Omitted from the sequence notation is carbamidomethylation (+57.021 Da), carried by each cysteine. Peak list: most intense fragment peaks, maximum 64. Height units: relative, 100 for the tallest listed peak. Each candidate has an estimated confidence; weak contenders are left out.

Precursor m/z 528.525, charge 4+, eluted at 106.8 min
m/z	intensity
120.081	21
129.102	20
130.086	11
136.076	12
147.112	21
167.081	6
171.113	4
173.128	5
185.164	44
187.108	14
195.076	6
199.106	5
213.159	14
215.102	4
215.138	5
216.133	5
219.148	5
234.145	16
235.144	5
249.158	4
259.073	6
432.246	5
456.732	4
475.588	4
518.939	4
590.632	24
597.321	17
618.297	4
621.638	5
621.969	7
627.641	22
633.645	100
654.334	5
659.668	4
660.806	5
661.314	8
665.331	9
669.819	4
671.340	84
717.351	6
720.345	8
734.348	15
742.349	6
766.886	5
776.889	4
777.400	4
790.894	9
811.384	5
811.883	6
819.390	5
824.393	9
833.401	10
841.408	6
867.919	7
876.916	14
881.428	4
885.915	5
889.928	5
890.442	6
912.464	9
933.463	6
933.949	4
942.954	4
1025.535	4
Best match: VLESEEGRREYLAFPTSK (secure)
Mods: none
Formula: C93H147N25O31
Calculated monoisotopic mass: 2110.0695 Da
Intensity explained: 59%
Bonds covered: 9 of 17
From protein: Sphingomyelin phosphodiesterase 3 (SMPD3, Q9NY59)
Protein positions: 571-588
Fragment ions:
| m/z | ion |
|---|---|
| 147.112 | y1+ |
| 234.145 | y2+ |
| 432.246 | y4+ |
| 475.588 | y12+++ |
| 777.400 | y13++ |
| 590.632 | y15+++ |
| 633.645 | y16+++ |
| 671.340 | y17+++ |
| 213.159 | b2+ |
| 766.886 | b13++ |
| 129.102 | y1-H2O+ |
| 130.086 | y1-NH3+ |
| 216.133 | y2-H2O+ |
| 597.321 | y10-H2O++ |
| 185.164 | a2+ |
| 171.113 | PT-CO internal |
| 199.106 | PT internal |
| 120.081 | imm. F |
| 136.076 | imm. Y |

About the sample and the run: Sample: Homo sapiens. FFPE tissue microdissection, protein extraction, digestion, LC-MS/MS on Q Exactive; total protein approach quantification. The peptides come from proteins digested with trypsin. The technique used to fragment the peptides was HCD.